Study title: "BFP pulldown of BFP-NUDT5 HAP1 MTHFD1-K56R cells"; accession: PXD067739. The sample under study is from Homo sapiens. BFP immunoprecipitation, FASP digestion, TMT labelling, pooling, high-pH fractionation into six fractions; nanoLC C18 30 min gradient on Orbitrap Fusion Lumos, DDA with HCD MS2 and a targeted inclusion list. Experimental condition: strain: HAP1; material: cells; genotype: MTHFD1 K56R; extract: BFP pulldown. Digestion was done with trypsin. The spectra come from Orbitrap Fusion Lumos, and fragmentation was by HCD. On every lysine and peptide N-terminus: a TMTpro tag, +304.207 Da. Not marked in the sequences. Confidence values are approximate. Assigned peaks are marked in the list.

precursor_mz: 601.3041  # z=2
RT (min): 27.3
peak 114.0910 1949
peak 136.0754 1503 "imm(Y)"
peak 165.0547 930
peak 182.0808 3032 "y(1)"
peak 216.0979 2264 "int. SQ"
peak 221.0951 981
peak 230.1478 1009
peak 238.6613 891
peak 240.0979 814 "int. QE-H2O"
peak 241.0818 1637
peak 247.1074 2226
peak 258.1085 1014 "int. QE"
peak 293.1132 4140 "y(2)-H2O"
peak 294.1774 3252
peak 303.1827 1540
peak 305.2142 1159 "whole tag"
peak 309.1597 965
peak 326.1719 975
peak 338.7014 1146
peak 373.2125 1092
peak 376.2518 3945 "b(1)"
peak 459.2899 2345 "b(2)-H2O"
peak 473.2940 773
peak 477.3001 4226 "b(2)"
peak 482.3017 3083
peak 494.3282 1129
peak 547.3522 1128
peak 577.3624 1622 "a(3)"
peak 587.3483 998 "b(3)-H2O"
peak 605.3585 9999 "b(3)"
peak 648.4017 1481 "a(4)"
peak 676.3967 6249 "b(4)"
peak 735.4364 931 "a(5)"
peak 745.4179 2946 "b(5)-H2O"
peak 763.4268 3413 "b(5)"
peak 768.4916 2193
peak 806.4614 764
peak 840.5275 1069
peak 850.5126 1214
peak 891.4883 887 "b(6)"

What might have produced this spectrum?
1) ATQASQEY 99%

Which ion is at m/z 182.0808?
m/z: 182.0808 | Ion: y(1) | Description: the last residue (Y), charge 1+